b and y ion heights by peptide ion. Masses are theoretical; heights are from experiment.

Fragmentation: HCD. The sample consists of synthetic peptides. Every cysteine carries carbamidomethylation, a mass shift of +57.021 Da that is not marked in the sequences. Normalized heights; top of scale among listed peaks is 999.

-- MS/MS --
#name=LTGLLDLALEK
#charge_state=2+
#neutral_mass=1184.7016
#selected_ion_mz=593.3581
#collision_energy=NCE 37
mass | Relative | ion
971.577 | 999 | y9
215.139 | 929 | b2
801.472 | 871 | y7
688.388 | 790 | y6
460.277 | 732 | y4
147.113 | 639 | y1
573.361 | 581 | y5
272.160 | 523 | b3
1072.625 | 523 | y10
389.239 | 465 | y3
276.155 | 383 | y2
385.245 | 186 | b4
914.556 | 186 | y8

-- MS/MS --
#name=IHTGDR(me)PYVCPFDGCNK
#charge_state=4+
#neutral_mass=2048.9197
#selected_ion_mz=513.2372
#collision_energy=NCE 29
mass | Relative | ion
607.293 | 999 | b10^2+
593.235 | 889 | y5
527.277 | 789 | b9^2+
478.208 | 340 | y4
251.150 | 300 | b2
477.743 | 260 | b8^2+
837.356 | 180 | y7
419.182 | 160 | y7^2+
740.303 | 160 | y6
261.156 | 100 | y2
421.186 | 50 | y3
352.198 | 40 | b3
405.198 | 30 | b10^3+
1053.548 | 30 | b9
147.113 | 20 | y1

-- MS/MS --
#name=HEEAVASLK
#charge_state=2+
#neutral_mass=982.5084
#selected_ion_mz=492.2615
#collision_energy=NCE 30
mass | Relative | ion
147.113 | 999 | y1
267.109 | 539 | b2
717.414 | 509 | y7
846.457 | 509 | y8
637.294 | 300 | b6
724.326 | 290 | b7
566.257 | 280 | b5
260.197 | 210 | y2
467.188 | 180 | b4
418.266 | 160 | y4
347.229 | 150 | y3
588.372 | 110 | y6
396.151 | 100 | b3
837.410 | 50 | b8
517.334 | 40 | y5

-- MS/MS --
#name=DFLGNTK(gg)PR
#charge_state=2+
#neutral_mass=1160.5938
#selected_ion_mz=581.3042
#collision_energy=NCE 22
mass | Relative | ion
786.422 | 999 | y6
450.257 | 569 | y7^2+
263.103 | 549 | b2
272.172 | 300 | y2
899.506 | 280 | y7
729.400 | 250 | y5
376.187 | 220 | b3
615.357 | 200 | y4
890.437 | 150 | b7
514.310 | 130 | y3
523.791 | 120 | y8^2+
433.208 | 80 | b4
547.251 | 60 | b5
648.299 | 60 | b6
393.714 | 30 | y6^2+
175.119 | 20 | y1
365.204 | 20 | y5^2+

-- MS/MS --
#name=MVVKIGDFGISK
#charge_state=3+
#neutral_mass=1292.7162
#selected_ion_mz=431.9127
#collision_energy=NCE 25
mass | Relative | ion
532.311 | 999 | y10^2+
482.777 | 659 | y9^2+
581.845 | 649 | y11^2+
836.451 | 440 | y8
231.116 | 310 | b2
723.367 | 250 | y7
234.145 | 160 | y2
551.319 | 140 | y5
404.250 | 120 | y4
964.546 | 80 | y9
147.113 | 60 | y1
276.163 | 30 | y5^2+
347.229 | 30 | y3
666.346 | 30 | y6
743.412 | 20 | b7
330.185 | 10 | b3
947.502 | 10 | b9

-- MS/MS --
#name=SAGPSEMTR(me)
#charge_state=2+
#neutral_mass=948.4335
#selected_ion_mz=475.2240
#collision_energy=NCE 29
mass | Relative | ion
367.679 | 999 | y6^2+
791.372 | 849 | y7
637.297 | 799 | y5
396.189 | 559 | y7^2+
734.350 | 370 | y6
550.265 | 350 | y4
421.223 | 310 | y3
159.076 | 290 | b2
189.135 | 180 | y1
216.098 | 100 | b3
290.182 | 80 | y2
862.409 | 30 | y8
431.708 | 20 | y8^2+
313.151 | 10 | b4
319.152 | 10 | y5^2+
761.313 | 10 | b8

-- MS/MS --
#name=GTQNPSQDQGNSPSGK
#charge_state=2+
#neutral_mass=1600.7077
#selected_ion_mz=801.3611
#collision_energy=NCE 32
mass | Relative | ion
1201.544 | 999 | y12
388.219 | 480 | y4
601.276 | 450 | y12^2+
889.401 | 310 | y9
646.315 | 260 | y7
1315.587 | 210 | y13
401.178 | 200 | b4
475.251 | 200 | y5
1104.492 | 190 | y11
774.374 | 150 | y8
1017.460 | 130 | y10
204.134 | 110 | y2
287.135 | 100 | b3
713.321 | 100 | b7
658.297 | 80 | y13^2+
291.166 | 60 | y3
589.294 | 60 | y6
159.076 | 50 | b2
147.113 | 20 | y1
498.231 | 20 | b5
585.263 | 20 | b6
722.327 | 20 | y14^2+
828.348 | 20 | b8
1214.503 | 20 | b12
956.407 | 10 | b9

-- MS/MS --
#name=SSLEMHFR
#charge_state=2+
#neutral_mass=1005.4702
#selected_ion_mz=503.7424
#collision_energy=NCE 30
mass | Relative | ion
719.329 | 999 | y5
590.287 | 769 | y4
832.413 | 440 | y6
459.246 | 410 | y3
416.710 | 380 | y6^2+
460.226 | 260 | y7^2+
175.071 | 230 | b2
322.187 | 230 | y2
175.119 | 130 | y1
360.168 | 90 | y5^2+
288.155 | 80 | b3
295.647 | 80 | y4^2+
919.445 | 60 | y7
685.297 | 30 | b6

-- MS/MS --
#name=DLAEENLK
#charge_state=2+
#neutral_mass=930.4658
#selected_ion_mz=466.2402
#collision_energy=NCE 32
mass | Relative | ion
703.362 | 999 | y6
229.118 | 333 | b2
632.325 | 278 | y5
503.282 | 185 | y4
374.240 | 111 | y3
147.113 | 74 | y1
260.197 | 74 | y2
300.155 | 37 | b3

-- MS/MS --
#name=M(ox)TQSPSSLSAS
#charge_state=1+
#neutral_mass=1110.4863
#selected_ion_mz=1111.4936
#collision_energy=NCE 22
mass | Relative | ion
648.320 | 999 | y7
848.382 | 699 | b8
1006.451 | 549 | b10
735.352 | 450 | y8
935.414 | 280 | b9
464.181 | 170 | b4
863.411 | 140 | y9
377.149 | 60 | b3
249.090 | 20 | b2

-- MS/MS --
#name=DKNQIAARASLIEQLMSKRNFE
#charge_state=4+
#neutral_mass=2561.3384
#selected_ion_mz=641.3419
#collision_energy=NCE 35
mass | Relative | ion
773.746 | 999 | y20^3+
148.060 | 848 | y1
780.400 | 515 | y6
244.129 | 394 | b2
911.440 | 394 | y7
693.368 | 363 | y5
584.825 | 333 | b11^2+
735.732 | 303 | y19^3+
655.351 | 272 | y17^3+
693.046 | 272 | y18^3+
705.889 | 272 | b13^2+
769.918 | 272 | b14^2+
456.224 | 212 | y7^2+
390.704 | 151 | y6^2+
512.766 | 151 | y8^2+
528.283 | 151 | b10^2+
576.795 | 151 | y9^2+
295.129 | 121 | y2
358.172 | 121 | b3
565.273 | 121 | y4
1024.524 | 121 | y8
484.767 | 91 | b9^2+
697.858 | 91 | y11^2+
826.460 | 91 | b15^2+
1055.559 | 91 | b10
300.161 | 61 | b5^2+
371.198 | 61 | b7^2+
486.231 | 61 | b4
599.315 | 61 | b5
741.389 | 61 | b7
982.523 | 61 | y17^2+
1039.065 | 61 | y18^2+
347.188 | 30 | y5^2+
797.917 | 30 | y13^2+
1168.643 | 30 | b11

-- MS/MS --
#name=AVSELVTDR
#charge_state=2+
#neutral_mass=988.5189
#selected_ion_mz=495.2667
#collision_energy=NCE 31
mass | Relative | ion
819.421 | 999 | y7
603.346 | 340 | y5
490.262 | 330 | y4
171.113 | 300 | b2
391.194 | 180 | y3
732.389 | 130 | y6
175.119 | 100 | y1
258.145 | 50 | b3
387.187 | 30 | b4
290.146 | 20 | y2
500.271 | 20 | b5
302.177 | 10 | y5^2+
918.489 | 10 | y8